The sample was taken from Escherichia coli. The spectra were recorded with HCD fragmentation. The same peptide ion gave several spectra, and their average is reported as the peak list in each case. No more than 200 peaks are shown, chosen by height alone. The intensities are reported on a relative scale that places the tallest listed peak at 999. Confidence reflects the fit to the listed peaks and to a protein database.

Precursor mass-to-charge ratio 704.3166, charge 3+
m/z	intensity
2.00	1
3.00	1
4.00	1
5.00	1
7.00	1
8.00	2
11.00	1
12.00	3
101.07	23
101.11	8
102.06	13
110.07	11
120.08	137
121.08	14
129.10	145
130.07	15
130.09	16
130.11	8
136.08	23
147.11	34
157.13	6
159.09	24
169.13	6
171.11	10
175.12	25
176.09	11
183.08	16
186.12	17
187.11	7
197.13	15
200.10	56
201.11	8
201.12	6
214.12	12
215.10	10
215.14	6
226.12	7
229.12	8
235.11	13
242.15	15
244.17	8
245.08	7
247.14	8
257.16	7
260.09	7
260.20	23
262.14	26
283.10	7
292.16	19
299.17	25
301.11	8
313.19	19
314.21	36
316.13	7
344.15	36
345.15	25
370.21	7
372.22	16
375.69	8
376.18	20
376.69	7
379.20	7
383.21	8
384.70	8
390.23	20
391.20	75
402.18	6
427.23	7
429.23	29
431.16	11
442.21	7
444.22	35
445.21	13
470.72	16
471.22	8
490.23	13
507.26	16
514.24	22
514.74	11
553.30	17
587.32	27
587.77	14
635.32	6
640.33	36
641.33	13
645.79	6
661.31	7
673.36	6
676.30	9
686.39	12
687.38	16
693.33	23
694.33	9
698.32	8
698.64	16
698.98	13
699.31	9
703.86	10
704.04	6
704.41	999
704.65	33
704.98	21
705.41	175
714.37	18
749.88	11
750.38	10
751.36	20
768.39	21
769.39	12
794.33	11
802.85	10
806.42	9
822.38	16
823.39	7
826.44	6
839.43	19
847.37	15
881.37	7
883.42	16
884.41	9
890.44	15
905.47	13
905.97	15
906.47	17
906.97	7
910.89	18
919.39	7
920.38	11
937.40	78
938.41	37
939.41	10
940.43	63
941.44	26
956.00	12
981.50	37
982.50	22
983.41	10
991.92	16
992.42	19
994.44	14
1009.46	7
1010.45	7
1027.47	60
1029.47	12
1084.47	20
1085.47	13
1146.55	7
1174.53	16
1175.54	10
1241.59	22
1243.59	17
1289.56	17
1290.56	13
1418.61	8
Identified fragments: 101.07 imm. Q | 101.11 a1 | 102.06 imm. E | 120.08 imm. F | 121.08 imm. F isotope | 129.10 y1-18 | 130.09 y1-17 | 130.11 y1-18 isotope | 136.08 imm. Y | 147.11 y1 | 159.09 imm. W | 187.11 y3-17^2+ | 235.11 int(FS) | 245.08 int(ED) | 260.09 int(SGD) | 262.14 y2 | 292.16 b2 | 301.11 int(GDQ) | 316.13 int(WE) | 372.22 y3-18 | 375.69 y6-18^2+ | 376.18 y6-17^2+ | 376.69 y6-17^2+ isotope | 379.20 b3 | 384.70 y6^2+ | 390.23 y3 | 402.18 int(SQW) | 431.16 int(WED) | 442.21 y7^2+ | 470.72 y8^2+ | 471.22 y8^2+ isotope | 490.23 b4-17 | 507.26 b4 | 514.24 y9^2+ | 514.74 y9^2+ isotope | 553.30 y4 | 587.77 y10^2+ | 640.33 y5 | 641.33 y5 isotope | 693.33 b5 | 694.33 b5 isotope | 698.32 parent-18^3+ | 698.64 parent-17^3+ | 698.98 parent-17^3+ isotope | 699.31 parent-17^3+ 2nd isotope | 751.36 y6-17 | 768.39 y6 | 769.39 y6 isotope | 794.33 y13-17^2+ | 802.85 y13^2+ | 822.38 b6 | 823.39 b6 isotope | 883.42 y7 | 884.41 y7 isotope | 919.39 b7-18 | 920.38 b7-17 | 937.40 b7 | 938.41 b7 isotope | 939.41 b7 2nd isotope | 940.43 y8 | 941.44 y8 isotope | 983.41 y16-17^2+ | 991.92 y16^2+ | 992.42 y16^2+ isotope | 1009.46 y9-18 | 1010.45 y9-18 isotope | 1027.47 y9 | 1084.47 b8 | 1085.47 b8 isotope | 1174.53 y10 | 1175.54 y10 isotope | 1289.56 y11 | 1290.56 y11 isotope | 1418.61 y12
Candidate sequences:
#1 KYSQWEDFSGDQSYKDK: 0.99
Theoretical neutral mass: 2109.9280 Da; Source protein: Uncharacterized lipoprotein GfcD (gfcD, P75882); Protein's organism: Escherichia coli